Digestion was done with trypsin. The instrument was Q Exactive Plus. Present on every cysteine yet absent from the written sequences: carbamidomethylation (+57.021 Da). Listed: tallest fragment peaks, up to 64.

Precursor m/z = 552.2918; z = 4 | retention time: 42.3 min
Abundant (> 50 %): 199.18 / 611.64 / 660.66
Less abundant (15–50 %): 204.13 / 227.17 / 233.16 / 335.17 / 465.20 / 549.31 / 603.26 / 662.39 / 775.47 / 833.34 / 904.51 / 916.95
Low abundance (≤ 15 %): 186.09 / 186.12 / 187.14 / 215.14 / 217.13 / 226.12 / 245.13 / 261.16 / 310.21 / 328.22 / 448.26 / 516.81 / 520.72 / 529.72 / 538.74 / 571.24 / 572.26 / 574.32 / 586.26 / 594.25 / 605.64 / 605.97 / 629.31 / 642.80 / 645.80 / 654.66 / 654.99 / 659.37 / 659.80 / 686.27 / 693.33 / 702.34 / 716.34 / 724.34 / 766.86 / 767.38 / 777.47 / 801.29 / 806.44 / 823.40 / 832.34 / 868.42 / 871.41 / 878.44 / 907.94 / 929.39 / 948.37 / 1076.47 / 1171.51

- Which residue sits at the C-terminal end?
  K, lysine.

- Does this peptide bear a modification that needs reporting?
  None.

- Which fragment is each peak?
  y2-18	186.12
int IT-28	187.14
a2	199.18
y2	204.13
int IT	215.14
int FP-28	217.13
b2	227.17
int IF-28	233.16
int FP	245.13
int IF	261.16
int LIT-18	310.21
int LIT	328.22
y3	335.17
y4	448.26
y9(2+)	516.81
y5	549.31
int PSDRD	571.24
y10(2+)	574.32
y16(3+)	611.64
y17(3+)	660.66
y6	662.39
int PSDRDD	686.27
b12(2+)	716.34
y7	775.47
y15(2+)	868.42
y8	904.51
y16-18(2+)	907.94
y16(2+)	916.95

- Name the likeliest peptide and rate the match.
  {"IIFPSDRDDDKELITIMGK": 0.99}